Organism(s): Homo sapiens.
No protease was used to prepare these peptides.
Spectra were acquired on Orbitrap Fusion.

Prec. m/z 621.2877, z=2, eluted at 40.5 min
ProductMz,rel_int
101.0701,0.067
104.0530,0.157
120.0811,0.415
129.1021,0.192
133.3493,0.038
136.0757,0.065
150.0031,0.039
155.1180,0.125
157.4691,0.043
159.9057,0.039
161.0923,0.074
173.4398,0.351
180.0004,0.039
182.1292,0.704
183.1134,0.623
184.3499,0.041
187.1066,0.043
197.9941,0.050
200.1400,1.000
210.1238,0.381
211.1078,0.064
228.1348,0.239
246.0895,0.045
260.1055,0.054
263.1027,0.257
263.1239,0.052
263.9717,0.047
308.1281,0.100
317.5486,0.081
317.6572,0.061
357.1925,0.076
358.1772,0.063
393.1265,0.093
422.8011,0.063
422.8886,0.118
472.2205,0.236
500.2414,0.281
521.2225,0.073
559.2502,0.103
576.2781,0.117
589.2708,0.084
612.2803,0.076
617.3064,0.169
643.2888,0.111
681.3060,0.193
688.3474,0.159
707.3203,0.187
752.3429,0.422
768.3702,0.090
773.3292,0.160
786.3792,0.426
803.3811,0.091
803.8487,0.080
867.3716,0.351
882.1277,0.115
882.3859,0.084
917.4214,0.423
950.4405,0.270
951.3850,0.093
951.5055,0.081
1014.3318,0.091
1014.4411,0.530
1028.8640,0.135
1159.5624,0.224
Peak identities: 161.0923 = y2 +AA, 681.3060 = y6, 752.3429 = y7 +A, 867.3716 = y8 +D, 1014.4411 = y9 +F, 228.1348 = b2 +QV, 950.4405 = b8, 617.3064 = y6-CH4SO, 688.3474 = y7-CH4SO, 210.1238 = b2-H2O, 211.1078 = b2-NH3, 357.1925 = b3-H2O, 358.1772 = b3-NH3, 472.2205 = b4-H2O, 786.3792 = b7-NH3, 101.0701 = a1, 200.1400 = a2, 612.2803 = prec-H2O²⁺, 263.1027 = internal FD, 393.1265 = internal NM[Oxidation]M, 521.2225 = internal KNM[Oxidation]M, 104.0530 = imm. M, 120.0811 = imm. F
Sequences that fit:
#1 QVFDAKNM[Oxidation]MAA | low, 55%
#2 QVFDAKNMM[Oxidation]AA | low, 45%
The peaks do not settle the modification site.
Protein match: Tubulin beta chain (TUBB, P07437) | Precursor neutral mass: 1240.561 Da